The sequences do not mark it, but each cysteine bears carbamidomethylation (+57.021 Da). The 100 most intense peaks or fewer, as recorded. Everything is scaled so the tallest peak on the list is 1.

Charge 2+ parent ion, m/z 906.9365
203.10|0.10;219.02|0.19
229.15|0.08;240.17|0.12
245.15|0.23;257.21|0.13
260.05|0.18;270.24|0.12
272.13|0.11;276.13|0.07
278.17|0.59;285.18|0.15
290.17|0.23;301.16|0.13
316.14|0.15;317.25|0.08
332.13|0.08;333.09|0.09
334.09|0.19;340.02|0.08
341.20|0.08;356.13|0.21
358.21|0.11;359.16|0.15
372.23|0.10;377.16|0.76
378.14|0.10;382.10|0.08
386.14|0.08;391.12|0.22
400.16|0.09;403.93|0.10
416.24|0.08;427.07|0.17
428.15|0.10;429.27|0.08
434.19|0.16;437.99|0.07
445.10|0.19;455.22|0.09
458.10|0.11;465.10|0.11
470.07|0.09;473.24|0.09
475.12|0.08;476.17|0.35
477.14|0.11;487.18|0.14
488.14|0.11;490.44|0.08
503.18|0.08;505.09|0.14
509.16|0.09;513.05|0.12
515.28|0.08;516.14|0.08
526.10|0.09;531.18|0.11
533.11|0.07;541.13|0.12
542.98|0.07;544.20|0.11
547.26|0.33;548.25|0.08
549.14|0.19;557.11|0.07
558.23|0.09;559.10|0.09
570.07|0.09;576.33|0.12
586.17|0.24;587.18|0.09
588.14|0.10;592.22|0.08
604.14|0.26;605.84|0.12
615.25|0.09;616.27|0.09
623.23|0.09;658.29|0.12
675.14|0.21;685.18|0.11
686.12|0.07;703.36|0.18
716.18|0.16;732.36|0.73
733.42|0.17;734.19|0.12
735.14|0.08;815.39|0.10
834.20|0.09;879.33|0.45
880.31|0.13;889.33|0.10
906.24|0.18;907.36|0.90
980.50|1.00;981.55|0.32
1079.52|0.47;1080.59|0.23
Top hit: SAMSGDGQVTFGQAVVMK
Assignment confidence: 0.99
PTMs: none
Chemical formula: C76H125N21O26S2
Calculated monoisotopic mass: 1811.8546 Da
Precursor mass error: +2.1 ppm
Share of listed intensity explained: 45%
Backbone bonds with an ion: 11 of 17
Measured neutral mass: 1811.858 Da
Residues the ladder does not order: S1-M3, S4-G5, G7-Q8, G12-Q13, M17-K18
Assignments: {"980.50": "y9+", "377.16": "y3+", "732.36": "y7+", "278.17": "y2+", "1079.52": "y10+", "879.33": "y8+", "476.17": "y4+", "547.26": "y5+", "981.55": "y9+ M+1", "1080.59": "y10+ M+1", "290.17": "b3+", "549.14": "b6+", "260.05": "y2-H2O+", "733.42": "y7+ M+1", "716.18": "b8-H2O+", "434.19": "b5+", "359.16": "y3-H2O+ or b4-H2O+", "880.31": "y8+ M+1", "658.29": "y6-NH3+", "734.19": "b8+", "477.14": "y4+ M+1", "531.18": "b6-H2O+", "272.13": "b3-H2O+", "378.14": "y3+ M+1", "588.14": "b7-H2O+", "548.25": "y5+ M+1"}

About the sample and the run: The sample was obtained from Bacillus subtilis subsp. subtilis NCIB 3610 = ATCC 6051 = DSM 10. Experimental condition: strain: NCIB 3610; material: pellicle biofilm cells; time: 32 h. The protein sample was treated with trypsin for digestion. Fragmented using HCD. Fragments were measured at unit resolution, so match them within 0.5 m/z.